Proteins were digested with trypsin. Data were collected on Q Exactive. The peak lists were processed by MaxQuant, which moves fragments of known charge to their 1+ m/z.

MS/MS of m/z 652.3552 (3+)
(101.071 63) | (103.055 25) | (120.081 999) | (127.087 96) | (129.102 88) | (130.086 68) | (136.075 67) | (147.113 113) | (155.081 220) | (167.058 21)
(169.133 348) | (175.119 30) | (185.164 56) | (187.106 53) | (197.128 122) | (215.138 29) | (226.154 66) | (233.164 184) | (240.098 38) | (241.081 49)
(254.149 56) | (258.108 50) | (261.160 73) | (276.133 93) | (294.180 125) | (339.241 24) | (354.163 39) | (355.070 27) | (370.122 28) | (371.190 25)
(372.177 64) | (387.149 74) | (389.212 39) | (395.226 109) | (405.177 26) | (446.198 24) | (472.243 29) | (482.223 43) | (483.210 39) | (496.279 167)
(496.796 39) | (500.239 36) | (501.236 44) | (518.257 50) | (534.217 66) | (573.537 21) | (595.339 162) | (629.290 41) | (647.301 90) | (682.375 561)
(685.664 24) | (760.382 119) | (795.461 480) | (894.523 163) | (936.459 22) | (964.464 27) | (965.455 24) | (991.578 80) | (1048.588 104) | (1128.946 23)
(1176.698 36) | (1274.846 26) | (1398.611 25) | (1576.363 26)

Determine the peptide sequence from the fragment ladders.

The 3+ precursor ion, m/z 652.3552, has neutral mass 1954.044 Da.

The y series is read from the C-terminus and starts from water plus a proton (19.018):
y1 147.113: +128.095 = K
y2 294.180: +147.067 = F
y3 395.226: +101.046 = T
y4 496.279: +101.053 = T
y5 595.339: +99.060 = V
y6 682.375: +87.036 = S
y7 795.461: +113.086 = L/I
y8 894.523: +99.062 = V
y9 991.578: +97.055 = P
y10 1048.588: +57.010 = G
Final y -> MH+: 906.46 = an open gap

b ions: N-terminus first, starting mass one proton (1.007):
b2 261.160: +260.153 = a gap (could be F + L/I, in either order)
b3 389.212: +128.052 = Q
b4 518.257: +129.045 = E
b5 647.301: +129.044 = E
b6 760.382: +113.081 = L/I
b8 964.464: +204.082 = a gap (could be F + G, in either order)

The complement of y 1048.588 lies 147.09 from b 760.382: F

That gives [gap 260.153]QEELFGPVLSVTTFK; these steps do not settle the rest. L stands for leucine or isoleucine, which have the same mass.

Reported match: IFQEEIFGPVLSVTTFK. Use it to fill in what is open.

- IF: calculated 260.152, observed 260.153
Its calculated mass is 1954.045 Da, and the precursor gives 1954.044.

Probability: 99%
Marked peaks:
101.071  imm(Q)
120.081  imm(F)
127.087  internal-GP-CO
129.102  y1-H2O
130.086  y1-NH3
147.113  y1
155.081  internal-GP
169.133  internal-PV-CO
187.106  internal-SV
197.128  internal-PV
233.164  a2
240.098  internal-QE-H2O
254.149  internal-GPV
258.108  internal-QE
261.160  b2
276.133  internal-FQ
294.180  y2
354.163  internal-EEI-H2O
372.177  internal-EEI
387.149  internal-QEE
389.212  b3
395.226  y3
405.177  internal-FQE
496.279  y4
500.239  b4-H2O
501.236  b4-NH3
518.257  b4
534.217  internal-FQEE
595.339  y5
629.290  b5-H2O
647.301  b5
682.375  y6
760.382  b6
795.461  y7
894.523  y8
964.464  b8
991.578  y9
1048.588  y10